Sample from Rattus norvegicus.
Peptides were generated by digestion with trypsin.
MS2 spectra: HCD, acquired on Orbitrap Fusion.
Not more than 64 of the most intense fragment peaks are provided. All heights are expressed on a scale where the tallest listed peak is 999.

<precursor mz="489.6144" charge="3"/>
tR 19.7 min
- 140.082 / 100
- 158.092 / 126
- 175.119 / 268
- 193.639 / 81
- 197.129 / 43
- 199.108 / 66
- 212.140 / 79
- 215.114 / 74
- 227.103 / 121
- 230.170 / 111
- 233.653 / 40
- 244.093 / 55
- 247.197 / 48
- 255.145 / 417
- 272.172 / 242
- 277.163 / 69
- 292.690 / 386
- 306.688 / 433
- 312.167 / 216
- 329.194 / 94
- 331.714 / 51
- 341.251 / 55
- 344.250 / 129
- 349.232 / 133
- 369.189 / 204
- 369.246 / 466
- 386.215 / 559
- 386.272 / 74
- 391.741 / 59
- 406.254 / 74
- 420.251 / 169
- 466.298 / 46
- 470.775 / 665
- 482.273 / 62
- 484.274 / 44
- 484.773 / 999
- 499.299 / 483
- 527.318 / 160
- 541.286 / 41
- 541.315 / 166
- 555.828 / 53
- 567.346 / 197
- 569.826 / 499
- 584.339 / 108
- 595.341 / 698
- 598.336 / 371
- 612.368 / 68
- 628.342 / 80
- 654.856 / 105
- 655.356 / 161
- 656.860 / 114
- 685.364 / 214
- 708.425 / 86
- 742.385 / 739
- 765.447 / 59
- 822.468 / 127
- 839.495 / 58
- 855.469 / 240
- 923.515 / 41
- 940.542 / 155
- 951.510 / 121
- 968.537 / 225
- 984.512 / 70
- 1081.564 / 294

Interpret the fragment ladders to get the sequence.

The neutral mass is 1465.821 Da for the 3+ precursor at m/z 489.6144.

y series from the C-terminal end, starting value H2O + H+ (19.018):
y1 175.119: +156.101 = R
y2 272.172: +97.053 = P
y3 329.194: +57.022 = G
y4 386.215: +57.021 = G
y5 499.299: +113.084 = L/I
y6 628.342: +129.043 = E
y7 685.364: +57.022 = G
y8 742.385: +57.021 = G
y9 855.469: +113.084 = L/I
y10 984.512: +129.043 = E
y11 1081.564: +97.052 = P
Delta mass, final y ion to intact peptide (MH+): 385.26 = R with the terminal +229.16

In the b series, reading runs from the N-terminus and begins at a proton (1.007):
b1 386.272: +385.265 = R with the terminal +229.16
b3 612.368: +226.096 = tentatively E + P, order unknown
b ion 839.495: +227.127 = tentatively A + R, or L/I + N, or Q + V, order unknown
b ion 968.537: +129.042 = E

The peptide assignment is (tmt)-RPEIGGELGGPR, for which the calculated mass is 1465.820 Da. These steps cannot tell L from I.

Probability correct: 99%
Interpreted peaks:
158.09  y1-NH3+
175.12  y1+
193.64  b1++
199.11  int(PE-CO)
227.10  int(PE)
230.17  tag ion
233.65  b2-NH3++
244.09  int(GGE)
255.15  y2-NH3+
272.17  y2+
306.69  b3++
312.17  y3-NH3+
329.19  y3+
369.19  y4-NH3+
386.22  y4+
386.27  b1+
391.74  b5++
420.25  b6++
466.30  b2-NH3+
482.27  y5-NH3+
484.77  b7++
499.30  y5+
541.29  y11++
541.32  b8++
569.83  b9++
595.34  b3-NH3+
598.34  b10++
612.37  b3+
628.34  y6+
685.36  y7+
708.43  b4-NH3+
742.39  y8+
765.45  b5-NH3+
822.47  b6-NH3+
839.50  b6+
855.47  y9+
940.54  a7+
951.51  b7-NH3+
968.54  b7+
984.51  y10+
1081.56  y11+